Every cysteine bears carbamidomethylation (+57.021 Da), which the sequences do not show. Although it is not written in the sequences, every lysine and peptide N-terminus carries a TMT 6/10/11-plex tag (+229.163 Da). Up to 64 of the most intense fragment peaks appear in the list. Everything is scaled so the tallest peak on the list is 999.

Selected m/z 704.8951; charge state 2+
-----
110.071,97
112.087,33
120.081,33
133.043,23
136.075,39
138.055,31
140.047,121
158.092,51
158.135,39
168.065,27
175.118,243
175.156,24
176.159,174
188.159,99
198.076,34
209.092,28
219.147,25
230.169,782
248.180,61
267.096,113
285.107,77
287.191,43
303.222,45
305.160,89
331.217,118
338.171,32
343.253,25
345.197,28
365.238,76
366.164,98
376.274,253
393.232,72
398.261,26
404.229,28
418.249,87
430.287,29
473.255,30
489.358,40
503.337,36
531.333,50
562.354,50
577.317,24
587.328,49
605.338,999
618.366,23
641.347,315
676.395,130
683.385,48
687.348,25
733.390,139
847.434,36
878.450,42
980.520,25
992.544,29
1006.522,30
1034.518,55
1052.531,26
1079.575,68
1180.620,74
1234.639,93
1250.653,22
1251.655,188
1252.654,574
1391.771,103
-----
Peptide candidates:
#1 TSISDNWK 99%
Modified residues: only the fixed ones | Calculated monoisotopic mass: 1407.7764 Da | Mass error: -0.5 ppm | From protein: Uncharacterized protein (NEMVEDRAFT_v1g110232, A7S9R2) | Residues: 243-250 | Species: Nematostella vectensis | Precursor neutral mass: 1407.776 Da
Labelled peaks:
376.27,y1 +K
562.35,y2 +W
676.40,y3 +N
878.45,y5 +SD
331.22,b1 +T
418.25,b2 +S
531.33,b3 +I
618.37,b4 +S
733.39,b5 +D
847.43,b6 +N
303.22,a1
503.34,a3
230.17,intact tag

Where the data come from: The sample is from Nematostella vectensis. Experimental condition: material: decellularized mesoglea (extracellular matrix). Cleavage enzyme: trypsin. The experiment used Q Exactive as its mass spectrometer.